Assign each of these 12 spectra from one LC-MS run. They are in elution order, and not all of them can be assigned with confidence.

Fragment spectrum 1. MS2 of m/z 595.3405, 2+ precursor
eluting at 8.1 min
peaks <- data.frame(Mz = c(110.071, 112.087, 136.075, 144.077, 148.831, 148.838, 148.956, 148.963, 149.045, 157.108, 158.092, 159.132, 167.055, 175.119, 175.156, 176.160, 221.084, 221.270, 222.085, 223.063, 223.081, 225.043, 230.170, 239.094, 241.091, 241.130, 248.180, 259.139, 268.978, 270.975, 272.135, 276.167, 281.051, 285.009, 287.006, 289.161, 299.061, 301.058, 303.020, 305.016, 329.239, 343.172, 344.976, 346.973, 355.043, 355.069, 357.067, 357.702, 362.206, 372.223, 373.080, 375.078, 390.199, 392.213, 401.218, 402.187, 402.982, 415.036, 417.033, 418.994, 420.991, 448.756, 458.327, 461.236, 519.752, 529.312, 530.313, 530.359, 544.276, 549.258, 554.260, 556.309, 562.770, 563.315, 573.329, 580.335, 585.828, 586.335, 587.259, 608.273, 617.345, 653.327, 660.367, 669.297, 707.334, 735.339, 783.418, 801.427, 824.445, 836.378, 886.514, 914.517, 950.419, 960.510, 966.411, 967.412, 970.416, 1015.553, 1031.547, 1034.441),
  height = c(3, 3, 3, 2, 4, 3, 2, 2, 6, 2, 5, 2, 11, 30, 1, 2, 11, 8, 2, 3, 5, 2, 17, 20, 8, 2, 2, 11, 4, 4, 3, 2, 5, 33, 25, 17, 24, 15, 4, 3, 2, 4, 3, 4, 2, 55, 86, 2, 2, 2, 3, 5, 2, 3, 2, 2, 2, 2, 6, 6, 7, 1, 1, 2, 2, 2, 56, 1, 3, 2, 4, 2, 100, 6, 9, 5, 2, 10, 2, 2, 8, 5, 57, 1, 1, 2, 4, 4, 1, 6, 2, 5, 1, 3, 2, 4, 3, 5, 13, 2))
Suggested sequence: (tmt)-KGDSPSITR (low) / K(tmt)GDSPSITR (very low)
Same sequence; the site is what is uncertain.
Precursor neutral mass: 1188.666 Da
Explained peaks, taking the likeliest candidate:
y6: 660.37
b3: 530.31
y1: 175.12
whole tag: 230.17
y2-NH3: 259.14
p-H2O 2+: 586.34
y5: 573.33
b4: 617.35
y1-NH3: 158.09
b7: 914.52
b8: 1015.55
b6-H2O: 783.42
b6: 801.43
immonium R-NH3: 112.09
b6-H2O 2+: 392.21
b5 2+: 357.70
a7: 886.51
y3-NH3: 372.22
y5-NH3: 556.31
b6 2+: 401.22
y1-H2O: 157.11
y2: 276.17
b7-H2O 2+: 448.76

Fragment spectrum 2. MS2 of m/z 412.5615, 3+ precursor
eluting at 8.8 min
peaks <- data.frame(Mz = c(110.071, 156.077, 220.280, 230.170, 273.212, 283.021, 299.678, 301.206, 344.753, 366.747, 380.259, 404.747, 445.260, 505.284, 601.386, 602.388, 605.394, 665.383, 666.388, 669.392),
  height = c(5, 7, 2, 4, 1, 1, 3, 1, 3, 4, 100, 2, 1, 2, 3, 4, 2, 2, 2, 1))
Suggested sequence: (tmt)-RPDQVPSAH (low)
Precursor neutral mass: 1234.663 Da
Explained peaks:
y1: 156.08
immonium H: 110.07
whole tag: 230.17
b3 2+: 299.68
b7 2+: 505.28

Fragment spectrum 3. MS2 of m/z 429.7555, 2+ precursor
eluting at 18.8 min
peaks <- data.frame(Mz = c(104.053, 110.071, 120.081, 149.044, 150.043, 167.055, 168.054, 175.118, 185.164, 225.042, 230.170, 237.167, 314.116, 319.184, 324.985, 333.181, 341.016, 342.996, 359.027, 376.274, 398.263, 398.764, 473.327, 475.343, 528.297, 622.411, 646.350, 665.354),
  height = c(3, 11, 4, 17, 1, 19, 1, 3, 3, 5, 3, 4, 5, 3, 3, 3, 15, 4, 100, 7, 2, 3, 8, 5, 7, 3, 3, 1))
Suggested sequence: LVGIVSDR (low)
Precursor neutral mass: 857.496 Da
Explained peaks:
y6: 646.35
a2: 185.16
y1: 175.12

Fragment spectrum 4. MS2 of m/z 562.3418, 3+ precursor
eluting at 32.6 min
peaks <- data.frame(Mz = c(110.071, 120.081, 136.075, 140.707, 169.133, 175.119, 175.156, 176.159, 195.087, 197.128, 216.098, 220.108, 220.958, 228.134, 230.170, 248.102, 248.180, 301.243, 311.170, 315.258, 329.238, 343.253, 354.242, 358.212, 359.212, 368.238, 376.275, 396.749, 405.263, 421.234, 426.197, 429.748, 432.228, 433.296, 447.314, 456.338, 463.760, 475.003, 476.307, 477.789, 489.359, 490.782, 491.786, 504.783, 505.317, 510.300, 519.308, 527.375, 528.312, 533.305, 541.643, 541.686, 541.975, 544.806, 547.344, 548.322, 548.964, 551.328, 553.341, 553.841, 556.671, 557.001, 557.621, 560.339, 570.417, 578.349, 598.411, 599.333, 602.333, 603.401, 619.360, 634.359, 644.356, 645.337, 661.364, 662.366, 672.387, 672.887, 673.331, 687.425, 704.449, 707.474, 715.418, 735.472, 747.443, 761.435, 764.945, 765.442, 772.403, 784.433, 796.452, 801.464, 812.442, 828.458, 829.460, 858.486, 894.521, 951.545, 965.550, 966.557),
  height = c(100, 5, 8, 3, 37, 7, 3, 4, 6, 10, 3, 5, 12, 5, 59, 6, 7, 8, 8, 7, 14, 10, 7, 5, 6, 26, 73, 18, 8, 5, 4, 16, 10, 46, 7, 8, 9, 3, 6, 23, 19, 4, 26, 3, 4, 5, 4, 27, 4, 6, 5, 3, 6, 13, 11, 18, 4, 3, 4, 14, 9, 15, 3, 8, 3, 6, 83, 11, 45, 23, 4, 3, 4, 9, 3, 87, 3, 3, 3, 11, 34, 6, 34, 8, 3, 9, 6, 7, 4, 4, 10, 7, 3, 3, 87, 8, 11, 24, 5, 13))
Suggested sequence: (tmt)-ILAAHGWTNIK(tmt) as its M+3 isotope (high)
Modified residues: a TMT 6/10/11-plex tag on the N-terminus and a TMT 6/10/11-plex tag on K11
Precursor neutral mass: 1684.004 Da (M+3 peak)
Order not shown by the fragments: none
Explained peaks:
immonium H: 110.07
b4: 598.41
y1: 376.28
whole tag: 230.17
y4: 704.45
b3: 527.38
b5 2+: 368.24
y3: 603.40
y2: 489.36
b6 2+: 396.75
y4-NH3: 687.43
b1: 343.25
b5: 735.47
b2: 456.34
a1: 315.26
a5: 707.47
a4: 570.42

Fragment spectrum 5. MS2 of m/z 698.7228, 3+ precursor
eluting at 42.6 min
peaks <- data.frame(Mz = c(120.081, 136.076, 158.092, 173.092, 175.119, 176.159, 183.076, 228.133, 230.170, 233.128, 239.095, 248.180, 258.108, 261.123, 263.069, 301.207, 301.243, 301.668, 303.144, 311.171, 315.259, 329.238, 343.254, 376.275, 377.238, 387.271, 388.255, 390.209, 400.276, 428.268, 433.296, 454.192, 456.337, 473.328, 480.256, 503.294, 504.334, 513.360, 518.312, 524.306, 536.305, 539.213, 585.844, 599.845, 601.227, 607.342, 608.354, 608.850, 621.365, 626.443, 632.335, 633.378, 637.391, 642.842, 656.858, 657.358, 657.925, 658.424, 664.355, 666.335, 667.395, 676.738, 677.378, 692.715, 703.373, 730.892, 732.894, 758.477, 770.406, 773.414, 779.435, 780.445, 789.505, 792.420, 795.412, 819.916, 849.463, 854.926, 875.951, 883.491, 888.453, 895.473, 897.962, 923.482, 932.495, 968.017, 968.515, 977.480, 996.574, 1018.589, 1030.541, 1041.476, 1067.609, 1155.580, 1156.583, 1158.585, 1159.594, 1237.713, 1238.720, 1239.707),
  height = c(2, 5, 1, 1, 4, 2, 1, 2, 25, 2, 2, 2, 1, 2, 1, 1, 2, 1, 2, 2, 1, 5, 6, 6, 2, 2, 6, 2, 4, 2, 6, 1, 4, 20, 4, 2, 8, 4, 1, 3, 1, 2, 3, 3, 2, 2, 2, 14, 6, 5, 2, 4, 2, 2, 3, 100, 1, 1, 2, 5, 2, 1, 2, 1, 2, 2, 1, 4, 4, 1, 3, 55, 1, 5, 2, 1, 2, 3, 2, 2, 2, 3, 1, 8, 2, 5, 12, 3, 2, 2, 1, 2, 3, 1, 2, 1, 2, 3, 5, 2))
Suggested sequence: (tmt)-LIYRPYYN(deam)FEAGK(tmt) as its M+1 isotope (high)
Modified residues: a TMT 6/10/11-plex tag on the N-terminus, deamidation on N8 and a TMT 6/10/11-plex tag on K13
Precursor neutral mass: 2093.147 Da (M+1 peak)
Order not shown by the fragments: Y3-R4, P5-Y6
Explained peaks:
b8 2+: 657.36
y5: 780.45
whole tag: 230.17
y3: 504.33
y2: 433.30
y1: 376.28
b4 2+: 388.26
b1: 343.25
immonium Y: 136.08
b4-NH3: 758.48
y4: 633.38
b2: 456.34
y6: 895.47
b7 2+: 599.85
immonium F: 120.08
internal PY-CO: 233.13
internal PY: 261.12
b5-NH3 2+: 428.27
internal PYYN(deam): 539.21
b6-NH3: 1018.59
b9 2+: 730.89
y12 2+: 875.95
b10 2+: 795.41
p-NH3 3+: 692.72
a1: 315.26
internal EAG: 258.11
b6 2+: 518.31

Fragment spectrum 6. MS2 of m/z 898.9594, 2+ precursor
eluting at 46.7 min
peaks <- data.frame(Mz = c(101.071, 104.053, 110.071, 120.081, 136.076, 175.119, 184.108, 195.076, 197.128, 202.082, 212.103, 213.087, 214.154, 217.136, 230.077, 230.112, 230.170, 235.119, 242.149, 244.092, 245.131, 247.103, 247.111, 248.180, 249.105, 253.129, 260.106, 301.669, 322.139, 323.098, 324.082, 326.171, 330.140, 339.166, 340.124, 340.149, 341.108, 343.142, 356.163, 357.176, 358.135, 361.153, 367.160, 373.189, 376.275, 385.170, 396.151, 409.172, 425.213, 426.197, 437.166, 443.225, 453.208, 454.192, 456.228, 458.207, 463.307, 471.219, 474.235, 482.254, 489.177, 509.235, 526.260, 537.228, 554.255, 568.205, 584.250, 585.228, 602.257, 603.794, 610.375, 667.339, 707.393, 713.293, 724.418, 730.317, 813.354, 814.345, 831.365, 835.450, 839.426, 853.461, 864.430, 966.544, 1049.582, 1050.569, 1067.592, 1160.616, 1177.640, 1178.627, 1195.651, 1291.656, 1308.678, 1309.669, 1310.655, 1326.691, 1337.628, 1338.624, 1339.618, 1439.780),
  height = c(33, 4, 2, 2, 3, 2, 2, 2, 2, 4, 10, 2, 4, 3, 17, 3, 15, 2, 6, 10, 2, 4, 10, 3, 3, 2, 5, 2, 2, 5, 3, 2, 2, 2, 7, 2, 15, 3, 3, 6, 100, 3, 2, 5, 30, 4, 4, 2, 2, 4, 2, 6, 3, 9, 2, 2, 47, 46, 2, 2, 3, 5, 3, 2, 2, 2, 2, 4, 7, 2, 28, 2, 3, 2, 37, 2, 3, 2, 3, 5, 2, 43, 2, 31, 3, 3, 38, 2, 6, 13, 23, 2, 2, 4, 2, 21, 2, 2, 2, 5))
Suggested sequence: NDQLMQTLENFSK(tmt) (very high)
Modified residues: a TMT 6/10/11-plex tag on K13
Precursor neutral mass: 1795.904 Da
Order not shown by the fragments: N1-D2
Explained peaks:
b3: 358.14
y2: 463.31
b4: 471.22
y5: 853.46
y7: 1067.59
y4: 724.42
immonium Q: 101.07
y6: 966.54
y1: 376.28
y3: 610.38
y8: 1195.65
y9: 1326.69
b2: 230.08
b3-NH3: 341.11
whole tag: 230.17
y8-NH3: 1178.63
internal DQ: 244.09
internal QT-H2O: 212.10
b4-NH3: 454.19
b3-H2O: 340.12
b5: 602.26
internal QL: 242.15
internal DQL: 357.18
y8-H2O: 1177.64
a4: 443.23
internal MQ: 260.11
y10: 1439.78
y5-H2O: 835.45
internal QLM: 373.19
internal QL-CO: 214.15
a2: 202.08
immonium M: 104.05
b5-NH3: 585.23
y9-NH3: 1309.67
internal MQT: 361.15
y7-NH3: 1050.57
y7-H2O: 1049.58
b7-H2O: 813.35
y4-NH3: 707.39
b4-H2O: 453.21
b7: 831.37
internal MQT-H2O: 343.14
internal QT: 230.11
internal LM-CO: 217.14
immonium F: 120.08
y9-H2O: 1308.68
b6: 730.32
b7-NH3: 814.35
a3: 330.14
b5-H2O: 584.25
internal LMQT: 474.24
b6-NH3: 713.29
internal LM: 245.13

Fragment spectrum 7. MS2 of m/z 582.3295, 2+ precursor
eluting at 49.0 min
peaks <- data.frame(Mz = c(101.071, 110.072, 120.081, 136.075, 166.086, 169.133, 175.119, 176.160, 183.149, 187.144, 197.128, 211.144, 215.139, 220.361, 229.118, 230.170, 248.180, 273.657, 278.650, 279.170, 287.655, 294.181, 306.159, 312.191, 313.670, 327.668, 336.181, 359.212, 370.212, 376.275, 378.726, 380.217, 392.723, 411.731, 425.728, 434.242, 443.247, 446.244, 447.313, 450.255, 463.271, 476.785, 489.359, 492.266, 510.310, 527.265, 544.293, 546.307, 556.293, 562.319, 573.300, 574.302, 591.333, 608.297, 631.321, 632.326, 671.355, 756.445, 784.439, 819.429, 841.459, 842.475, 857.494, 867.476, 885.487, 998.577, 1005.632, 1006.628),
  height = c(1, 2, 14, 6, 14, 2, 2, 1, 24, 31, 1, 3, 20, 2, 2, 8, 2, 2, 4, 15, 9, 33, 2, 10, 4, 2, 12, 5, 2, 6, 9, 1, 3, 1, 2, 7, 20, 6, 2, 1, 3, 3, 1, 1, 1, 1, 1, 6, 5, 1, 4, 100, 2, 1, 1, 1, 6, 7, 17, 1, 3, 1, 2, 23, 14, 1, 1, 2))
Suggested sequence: (tmt)-ESQPITLF (very high)
Modified residues: a TMT 6/10/11-plex tag on the N-terminus
Precursor neutral mass: 1162.644 Da
Order not shown by the fragments: none
Explained peaks:
b3: 574.30
internal PIT-H2O: 294.18
internal IT-CO: 187.14
internal PI-CO: 183.15
b6-H2O: 867.48
internal IT: 215.14
b5: 784.44
y2: 279.17
immonium F: 120.08
b6: 885.49
y1: 166.09
internal PIT: 312.19
whole tag: 230.17
a5: 756.45
b2: 446.24
a3: 546.31
b4: 671.36
b1: 359.21
b3-H2O: 556.29
internal PI: 211.14
a6: 857.49
internal IT-H2O: 197.13
immonium Q: 101.07
b7: 998.58
y3: 380.22

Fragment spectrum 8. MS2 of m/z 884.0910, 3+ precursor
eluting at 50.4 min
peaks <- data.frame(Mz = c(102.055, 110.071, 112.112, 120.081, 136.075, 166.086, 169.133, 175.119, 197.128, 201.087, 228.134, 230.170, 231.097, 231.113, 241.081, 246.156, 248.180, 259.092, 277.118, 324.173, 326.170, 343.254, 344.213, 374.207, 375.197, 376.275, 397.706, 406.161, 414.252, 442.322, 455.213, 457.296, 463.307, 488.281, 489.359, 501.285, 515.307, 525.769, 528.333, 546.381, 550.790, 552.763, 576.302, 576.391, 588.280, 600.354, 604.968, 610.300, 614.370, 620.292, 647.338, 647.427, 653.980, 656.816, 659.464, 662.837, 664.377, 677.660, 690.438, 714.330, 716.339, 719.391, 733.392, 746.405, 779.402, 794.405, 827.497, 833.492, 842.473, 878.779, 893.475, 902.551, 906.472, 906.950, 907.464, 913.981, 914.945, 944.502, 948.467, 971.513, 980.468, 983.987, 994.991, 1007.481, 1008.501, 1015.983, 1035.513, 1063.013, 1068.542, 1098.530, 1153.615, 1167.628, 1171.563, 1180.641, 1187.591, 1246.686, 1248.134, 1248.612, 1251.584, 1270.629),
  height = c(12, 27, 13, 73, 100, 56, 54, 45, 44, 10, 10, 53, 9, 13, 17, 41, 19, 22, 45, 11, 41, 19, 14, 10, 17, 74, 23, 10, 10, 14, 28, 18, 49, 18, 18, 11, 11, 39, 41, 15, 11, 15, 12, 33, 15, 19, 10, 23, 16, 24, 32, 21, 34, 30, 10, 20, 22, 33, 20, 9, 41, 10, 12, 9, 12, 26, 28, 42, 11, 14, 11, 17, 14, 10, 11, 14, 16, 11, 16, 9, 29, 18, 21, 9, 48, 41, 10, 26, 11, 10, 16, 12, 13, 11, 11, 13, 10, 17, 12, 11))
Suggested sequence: (tmt)-LVFTHPFEAGHTM(ox)DMAPVEEF (low) / (tmt)-LVFTHPFEAGHTMDM(ox)APVEEF (very low)
Same sequence; the site is what is uncertain.
Precursor neutral mass: 2649.251 Da
Explained peaks, taking the likeliest candidate:
immonium F: 120.08
y1: 166.09
whole tag: 230.17
y2-H2O: 277.12
b16 2+: 1015.98
b15 2+: 980.47
b5: 827.50
immonium H: 110.07
y5: 620.29
b4: 690.44
b1: 343.25
b14 2+: 914.95
b2: 442.32
b11 2+: 733.39
immonium E: 102.06
b5 2+: 414.25
y3-H2O: 406.16

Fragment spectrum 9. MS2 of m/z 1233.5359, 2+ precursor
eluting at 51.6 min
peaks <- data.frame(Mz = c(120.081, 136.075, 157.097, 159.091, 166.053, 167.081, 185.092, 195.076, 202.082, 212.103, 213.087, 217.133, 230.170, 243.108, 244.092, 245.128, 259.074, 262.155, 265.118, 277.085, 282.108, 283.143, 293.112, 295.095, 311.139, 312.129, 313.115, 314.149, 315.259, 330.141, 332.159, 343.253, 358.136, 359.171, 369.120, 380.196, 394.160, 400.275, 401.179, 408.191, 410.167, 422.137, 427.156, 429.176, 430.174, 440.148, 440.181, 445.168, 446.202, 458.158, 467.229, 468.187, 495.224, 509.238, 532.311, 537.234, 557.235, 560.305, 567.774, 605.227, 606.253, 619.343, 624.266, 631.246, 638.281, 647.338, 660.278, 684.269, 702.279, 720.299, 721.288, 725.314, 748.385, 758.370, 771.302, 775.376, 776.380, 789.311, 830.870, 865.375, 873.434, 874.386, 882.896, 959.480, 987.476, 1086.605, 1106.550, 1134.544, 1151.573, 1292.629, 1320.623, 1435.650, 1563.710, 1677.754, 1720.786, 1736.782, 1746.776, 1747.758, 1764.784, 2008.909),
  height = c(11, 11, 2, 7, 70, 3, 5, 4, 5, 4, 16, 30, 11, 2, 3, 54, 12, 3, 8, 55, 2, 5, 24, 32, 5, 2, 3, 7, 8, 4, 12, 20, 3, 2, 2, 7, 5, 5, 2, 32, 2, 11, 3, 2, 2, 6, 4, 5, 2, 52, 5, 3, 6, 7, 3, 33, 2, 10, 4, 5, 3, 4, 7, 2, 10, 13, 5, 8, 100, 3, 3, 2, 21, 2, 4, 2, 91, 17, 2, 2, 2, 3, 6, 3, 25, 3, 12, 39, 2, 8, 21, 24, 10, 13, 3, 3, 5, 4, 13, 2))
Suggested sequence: (tmt)-IGC(cam)SEPNFWDQNSPFYEM(ox) (very high)
Modified residues: a TMT 6/10/11-plex tag on the N-terminus, carbamidomethylation on C3 and oxidation on M18
Precursor neutral mass: 2465.057 Da
Order not shown by the fragments: none
Explained peaks:
y5: 702.28
b5: 776.38
y1: 166.05
y2-H2O: 277.09
internal PF: 245.13
y3: 458.16
b8: 1134.54
internal PFYE: 537.23
y2: 295.10
internal PFY: 408.19
internal PF-CO: 217.13
b7: 987.48
b10: 1435.65
internal YE: 293.11
a5: 748.39
b9: 1320.62
b1: 343.25
y6: 789.31
b12: 1677.75
b13: 1764.78
b4: 647.34
internal SPF: 332.16
a8: 1106.55
immonium Y: 136.08
immonium F: 120.08
whole tag: 230.17
b11: 1563.71
b3: 560.31
y5-CH4SO: 638.28
y5-H2O: 684.27
a1: 315.26
a9: 1292.63
internal YE-CO: 265.12
internal SPF-H2O: 314.15
immonium W: 159.09
internal SPFY: 495.22
y3-H2O: 440.15
internal FY-CO: 283.14
internal PNFWD: 660.28
internal DQNS: 445.17
internal NS: 202.08
b13-H2O: 1746.78
internal FY: 311.14
y4: 605.23
internal SP: 185.09
b2: 400.28
y3-CH4SO: 394.16
internal FYE: 440.18
y6-H2O: 771.30
b13-NH3: 1747.76
internal QNS: 330.14
internal PN: 212.10
a4: 619.34
a13: 1736.78
internal SP-H2O: 167.08
internal DQ: 244.09
a7: 959.48
internal DQN: 358.14
a3: 532.31
internal SP-CO: 157.10
b6: 873.43
internal WDQ: 430.17
internal NSPF: 446.20
internal PNF: 359.17
b5-H2O: 758.37
y6-CH4SO: 725.31
b15: 2008.91
internal QNS-H2O: 312.13
internal QN: 243.11

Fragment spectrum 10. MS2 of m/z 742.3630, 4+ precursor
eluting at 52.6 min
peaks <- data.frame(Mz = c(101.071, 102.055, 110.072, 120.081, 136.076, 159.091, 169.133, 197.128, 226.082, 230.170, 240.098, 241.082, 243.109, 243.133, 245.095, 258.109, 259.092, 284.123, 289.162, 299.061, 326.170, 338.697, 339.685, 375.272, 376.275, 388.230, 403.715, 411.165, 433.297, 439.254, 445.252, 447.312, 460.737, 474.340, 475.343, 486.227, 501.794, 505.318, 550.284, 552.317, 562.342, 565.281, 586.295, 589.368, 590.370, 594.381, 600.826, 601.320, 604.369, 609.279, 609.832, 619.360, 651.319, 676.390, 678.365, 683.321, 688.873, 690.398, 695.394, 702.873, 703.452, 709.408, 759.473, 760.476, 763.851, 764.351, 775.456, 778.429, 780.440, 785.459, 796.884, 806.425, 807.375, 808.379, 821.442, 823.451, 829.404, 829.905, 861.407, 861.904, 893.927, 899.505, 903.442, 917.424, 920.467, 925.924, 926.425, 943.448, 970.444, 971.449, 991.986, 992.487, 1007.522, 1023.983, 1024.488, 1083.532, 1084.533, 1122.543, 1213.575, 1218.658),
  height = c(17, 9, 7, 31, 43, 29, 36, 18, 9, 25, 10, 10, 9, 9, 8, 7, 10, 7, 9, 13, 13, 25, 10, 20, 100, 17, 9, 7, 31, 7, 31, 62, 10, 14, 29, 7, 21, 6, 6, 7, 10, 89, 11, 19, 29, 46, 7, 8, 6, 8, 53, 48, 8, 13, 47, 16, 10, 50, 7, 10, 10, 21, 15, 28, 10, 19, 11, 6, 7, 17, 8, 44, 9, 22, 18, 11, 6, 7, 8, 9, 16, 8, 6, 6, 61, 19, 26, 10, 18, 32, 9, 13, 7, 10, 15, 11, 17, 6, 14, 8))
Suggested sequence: (tmt)-GYDLQNPVEENIFDM(ox)GPADFAK(tmt), carrying a sodium ion in place of a proton (+21.982 Da) at an undetermined site (high)
Precursor neutral mass: 2965.423 Da
Explained peaks:
y1: 376.28
b3: 565.28
y2: 447.31
b6: 920.47
b4: 678.37
y3: 594.38
b5: 806.43
immonium Y: 136.08
immonium F: 120.08
y14 2+ iso1: 926.43
whole tag: 230.17
y4: 709.41
y14 2+: 925.92
immonium Q: 101.07
y14-CH4SO 2+: 893.93
y10 2+: 683.32
y16 2+ iso1: 1024.49
y16-CH4SO 2+ iso1: 992.49
internal PVE: 326.17
y16 2+: 1023.98
y13 2+ iso1: 861.90
y16-CH4SO 2+: 991.99
immonium E: 102.06
y12 2+: 796.88
y10-CH4SO 2+: 651.32
y13 2+: 861.41
y5: 780.44
y13-CH4SO 2+ iso1: 829.91
internal PAD: 284.12
y6 2+: 439.25
b6-NH3: 903.44
y13-CH4SO 2+: 829.40
a5: 778.43

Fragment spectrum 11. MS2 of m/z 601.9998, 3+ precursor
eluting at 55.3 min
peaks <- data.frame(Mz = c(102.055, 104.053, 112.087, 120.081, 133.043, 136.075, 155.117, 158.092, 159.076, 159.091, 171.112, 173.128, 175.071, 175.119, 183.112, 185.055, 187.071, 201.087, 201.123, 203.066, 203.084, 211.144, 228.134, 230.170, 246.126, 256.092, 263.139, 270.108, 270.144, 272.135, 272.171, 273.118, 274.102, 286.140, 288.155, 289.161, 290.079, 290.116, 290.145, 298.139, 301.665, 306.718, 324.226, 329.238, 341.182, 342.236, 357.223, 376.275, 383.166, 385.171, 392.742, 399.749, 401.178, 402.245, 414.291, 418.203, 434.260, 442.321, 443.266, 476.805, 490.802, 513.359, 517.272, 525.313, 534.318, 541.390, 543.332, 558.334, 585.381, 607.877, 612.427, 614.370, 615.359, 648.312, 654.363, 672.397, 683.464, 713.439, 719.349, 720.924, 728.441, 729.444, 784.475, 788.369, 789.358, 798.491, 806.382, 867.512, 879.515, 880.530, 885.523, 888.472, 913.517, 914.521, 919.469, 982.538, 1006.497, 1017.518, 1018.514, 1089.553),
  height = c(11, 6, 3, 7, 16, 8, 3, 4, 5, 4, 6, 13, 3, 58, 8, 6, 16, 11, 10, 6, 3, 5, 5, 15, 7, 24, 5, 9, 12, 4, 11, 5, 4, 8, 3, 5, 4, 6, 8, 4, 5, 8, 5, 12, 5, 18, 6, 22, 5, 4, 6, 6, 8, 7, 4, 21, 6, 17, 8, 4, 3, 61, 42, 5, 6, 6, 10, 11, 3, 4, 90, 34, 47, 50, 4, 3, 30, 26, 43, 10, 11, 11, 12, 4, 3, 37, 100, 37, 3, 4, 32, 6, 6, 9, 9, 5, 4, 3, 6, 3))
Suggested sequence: (tmt)-VLAVADSLSAMVQDR (high)
Modified residues: a TMT 6/10/11-plex tag on the N-terminus
Precursor neutral mass: 1802.978 Da
Order not shown by the fragments: none
Explained peaks:
y7: 806.38
b4: 612.43
b3: 513.36
y1: 175.12
y5: 648.31
y6: 719.35
y4: 517.27
b6: 798.49
b7-H2O: 867.51
b7: 885.52
b5: 683.46
internal ADS-H2O: 256.09
y3: 418.20
b2: 442.32
internal AD: 187.07
whole tag: 230.17
internal SL-CO: 173.13
b1: 329.24
internal SLS-H2O: 270.14
internal SL: 201.12
y8: 919.47
internal VAD: 286.14
y3-NH3: 401.18
y2: 290.15
internal SL-H2O: 183.11
internal DS-H2O: 185.06
immonium M: 104.05
internal SAM: 290.12
internal DS: 203.07
internal AV: 171.11
internal SA: 159.08
internal VQ: 228.13
y2-NH3: 273.12
y9: 1006.50
internal ADS: 274.10
y1-NH3: 158.09
y7-H2O: 788.37
y2-H2O: 272.14
immonium R-NH3: 112.09
internal AM: 203.08
y7-NH3: 789.36
internal SLS: 288.16
internal DS-CO: 175.07

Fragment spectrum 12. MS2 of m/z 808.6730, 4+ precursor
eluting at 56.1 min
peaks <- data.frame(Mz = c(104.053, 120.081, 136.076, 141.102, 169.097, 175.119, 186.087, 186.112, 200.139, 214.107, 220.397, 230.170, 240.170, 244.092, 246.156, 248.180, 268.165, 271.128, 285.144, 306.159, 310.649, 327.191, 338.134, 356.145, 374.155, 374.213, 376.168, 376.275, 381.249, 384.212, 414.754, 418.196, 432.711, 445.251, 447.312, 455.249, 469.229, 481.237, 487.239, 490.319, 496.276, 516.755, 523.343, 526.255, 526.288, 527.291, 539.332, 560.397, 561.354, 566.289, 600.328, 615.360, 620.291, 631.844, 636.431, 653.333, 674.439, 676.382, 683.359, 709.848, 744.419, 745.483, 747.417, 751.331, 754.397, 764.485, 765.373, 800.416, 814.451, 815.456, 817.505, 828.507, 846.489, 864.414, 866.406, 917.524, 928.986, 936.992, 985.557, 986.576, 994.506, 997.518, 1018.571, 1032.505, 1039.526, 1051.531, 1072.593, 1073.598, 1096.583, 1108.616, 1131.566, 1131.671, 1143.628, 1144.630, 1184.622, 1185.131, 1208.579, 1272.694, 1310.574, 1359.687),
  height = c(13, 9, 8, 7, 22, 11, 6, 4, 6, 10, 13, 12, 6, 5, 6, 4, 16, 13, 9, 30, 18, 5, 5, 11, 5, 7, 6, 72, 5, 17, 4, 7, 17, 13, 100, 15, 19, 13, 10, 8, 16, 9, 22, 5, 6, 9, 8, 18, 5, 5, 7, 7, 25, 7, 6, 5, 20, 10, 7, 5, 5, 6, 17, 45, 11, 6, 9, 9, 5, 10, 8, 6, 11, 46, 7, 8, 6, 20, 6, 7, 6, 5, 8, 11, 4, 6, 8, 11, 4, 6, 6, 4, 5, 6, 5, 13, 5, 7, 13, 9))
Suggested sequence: (tmt)-NEM(ox)MLPAVLDPW(diox)AGHALYEAANLAK(tmt) (moderate)
Precursor neutral mass: 3230.663 Da
Explained peaks:
y2: 447.31
y1: 376.28
b5: 864.41
b4: 751.33
b3: 620.29
y15 2+: 936.99
y4: 674.44
y3: 560.40
internal PAV: 268.17
y12 3+: 496.28
b2-H2O: 455.25
immonium M: 104.05
y20 2+ iso1: 1185.13
whole tag: 230.17
b7: 1032.51
b5-CH4SO: 800.42
b10: 1359.69
immonium Y: 136.08
y16 2+: 994.51
y8: 1108.62
b8: 1131.57
b19 2+: 1208.58
internal LPAV: 381.25
y20 2+: 1184.62

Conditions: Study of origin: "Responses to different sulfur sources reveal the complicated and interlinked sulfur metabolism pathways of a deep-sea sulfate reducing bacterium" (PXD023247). Species sampled: Oceanidesulfovibrio marinus. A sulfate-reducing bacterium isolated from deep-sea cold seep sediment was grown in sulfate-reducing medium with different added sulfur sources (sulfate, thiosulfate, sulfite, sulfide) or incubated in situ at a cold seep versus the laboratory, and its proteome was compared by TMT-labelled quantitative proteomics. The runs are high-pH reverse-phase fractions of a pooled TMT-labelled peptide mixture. Sample conditions: run type: fraction series; strain: CS1; material: cells. Proteolysis: trypsin. The mass spectrometer used was Q Exactive Plus, with HCD as the fragmentation method.